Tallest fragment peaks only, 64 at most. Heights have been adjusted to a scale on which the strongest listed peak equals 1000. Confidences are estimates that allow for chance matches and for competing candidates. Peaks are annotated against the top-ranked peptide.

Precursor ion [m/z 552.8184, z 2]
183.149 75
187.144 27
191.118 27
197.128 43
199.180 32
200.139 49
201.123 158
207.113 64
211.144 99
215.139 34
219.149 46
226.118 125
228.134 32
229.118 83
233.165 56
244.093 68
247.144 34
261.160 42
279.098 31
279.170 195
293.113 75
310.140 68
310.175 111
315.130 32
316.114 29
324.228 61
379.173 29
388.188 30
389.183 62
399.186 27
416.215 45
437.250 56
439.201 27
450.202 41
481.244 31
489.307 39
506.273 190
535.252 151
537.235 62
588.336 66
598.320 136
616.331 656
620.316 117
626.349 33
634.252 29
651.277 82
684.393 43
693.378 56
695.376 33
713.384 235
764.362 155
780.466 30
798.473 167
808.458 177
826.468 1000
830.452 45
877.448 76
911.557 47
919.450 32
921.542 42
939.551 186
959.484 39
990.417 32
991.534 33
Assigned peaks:
internal IP-CO: 183.15
b2: 200.14
internal SI: 201.12
internal IP: 211.14
y2-H2O: 261.16
y2: 279.17
internal IPI: 324.23
b4-NH3: 399.19
b4: 416.22
y4: 489.31
a6: 588.34
b6-H2O: 598.32
b6: 616.33
b7-H2O: 695.38
b7: 713.38
a8: 798.47
b8-H2O: 808.46
b8: 826.47
a9: 911.56
b9-H2O: 921.54
b9: 939.55
Peptide matches:
1. KATDSIPIIF: 0.99
Chemical formula: C52H85N11O15 | Bonds covered: 6 of 9 | Protein match: Pentafunctional AROM polypeptide (ARO1, P08566) | Organism: Saccharomyces cerevisiae | Specificity: one end was not made by the enzyme

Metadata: Sample organism: Saccharomyces cerevisiae. Sample conditions: material: affinity pull-down eluate. Digestion of the proteins employed trypsin. The measurements were made on Orbitrap Fusion Lumos. Fragments with a clear isotope pattern were recalculated as singly charged ions.